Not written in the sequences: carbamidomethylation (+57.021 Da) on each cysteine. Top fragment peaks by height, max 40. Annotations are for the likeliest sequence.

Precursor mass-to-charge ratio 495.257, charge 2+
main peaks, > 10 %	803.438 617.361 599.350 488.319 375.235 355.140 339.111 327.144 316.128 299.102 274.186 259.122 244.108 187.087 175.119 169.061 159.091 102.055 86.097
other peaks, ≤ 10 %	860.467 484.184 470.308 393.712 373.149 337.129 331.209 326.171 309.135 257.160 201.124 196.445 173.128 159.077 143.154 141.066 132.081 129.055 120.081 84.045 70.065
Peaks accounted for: 84.045 immonium E-18; 86.097 immonium L/I; 102.055 a1; 159.077 a2; 159.091 immonium W; 169.061 b2-18; 173.128 int. TV-28; 175.119 y1; 201.124 int. TV; 244.108 int. GW; 257.160 y2-17; 274.186 y2; 316.128 int. WE; 355.140 b3-18; 373.149 b3; 375.235 y3; 393.712 y6-17^2+; 470.308 y4-18; 484.184 b4-18; 488.319 y4; 599.350 y5-18; 617.361 y5; 803.438 y6; 860.467 y7
Matches: {"EGWELTVR": 0.99}
Molecular formula: C44H68N12O14
Explained intensity: 80%
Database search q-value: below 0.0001
From protein: L-2-hydroxyglutarate dehydrogenase, mitochondrial (SMACR_03784, A0A8S8ZFF2)
Measured neutral mass: 988.499 Da
Residues whose order the peaks leave open: none

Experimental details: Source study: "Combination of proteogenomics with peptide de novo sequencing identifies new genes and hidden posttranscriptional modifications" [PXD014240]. Species: Sordaria macrospora. Digestion was done with trypsin.